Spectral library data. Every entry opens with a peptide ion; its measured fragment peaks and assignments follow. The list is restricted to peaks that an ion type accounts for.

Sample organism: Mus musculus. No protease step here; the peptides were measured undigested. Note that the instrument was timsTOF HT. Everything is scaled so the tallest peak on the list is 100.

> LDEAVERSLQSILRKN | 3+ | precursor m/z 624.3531
879.48 100 "y15++"; 870.96 38 "y15-NH3++"; 858.52 13 "y7+"; 822.47 74 "y14++ 13C"; 821.97 59 "y14++"; 813.46 21 "y14-NH3++"; 757.45 57 "y13++"; 730.46 45 "y6+"; 721.92 44 "y12++"; 672.39 42 "y11++"
663.88 17 "y11-NH3++"; 607.87 18 "y10++"; 530.34 17 "y4+"; 429.76 17 "y7++"
Assignment confidence: firm, 99%

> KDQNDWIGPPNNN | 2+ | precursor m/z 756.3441
957.44 21 "b8+"; 900.42 81 "b7+"; 882.42 5 "b7-H2O+"; 872.42 5 "a7+"; 787.34 15 "b6+"; 770.31 3 "b6-NH3+"; 769.33 3 "b6-H2O+"; 747.84 9 "precursor-NH3++"; 747.35 3 "precursor-H2O++"; 725.36 6 "y7+"
708.32 3 "y7-NH3+"; 612.27 100 "y6+"; 601.26 17 "b5+"; 595.25 23 "y6-NH3+"; 583.25 3 "b5-H2O+"; 576.28 3 "b10++"; 555.25 82 "y5+"; 538.23 22 "y5-NH3+"; 486.23 3 "b4+"; 479.23 6 "b8++"
458.20 13 "y4+"; 441.17 8 "y4-NH3+"; 247.10 4 "y2+"
Assignment confidence: firm, 99%

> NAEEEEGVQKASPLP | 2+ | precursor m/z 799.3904
858.35 69 "b8+"; 790.40 52 "precursor-H2O++"; 742.36 100 "y14++"; 740.43 52 "y7+"; 702.25 42 "b6+"; 685.32 75 "b13++"; 612.37 72 "y6+"; 573.22 44 "b5+"; 444.18 45 "b4+"; 315.13 40 "b3+"
Assignment confidence: firm, 99%

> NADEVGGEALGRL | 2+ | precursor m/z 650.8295
1115.57 8 "y11+"; 1000.53 9 "y10+"; 871.50 24 "y9+"; 772.43 100 "y8+"; 715.41 5 "y7+"; 658.39 7 "y6+"; 641.82 5 "precursor-H2O++"; 529.34 5 "y5+"; 529.23 10 "b5+"; 512.20 4 "b5-NH3+"
501.23 11 "a5+"; 500.77 4 "y10++"; 430.15 9 "b4+"; 402.16 4 "a4+"; 316.11 8 "internal ADE"; 301.11 16 "b3+"
Assignment confidence: firm, 99%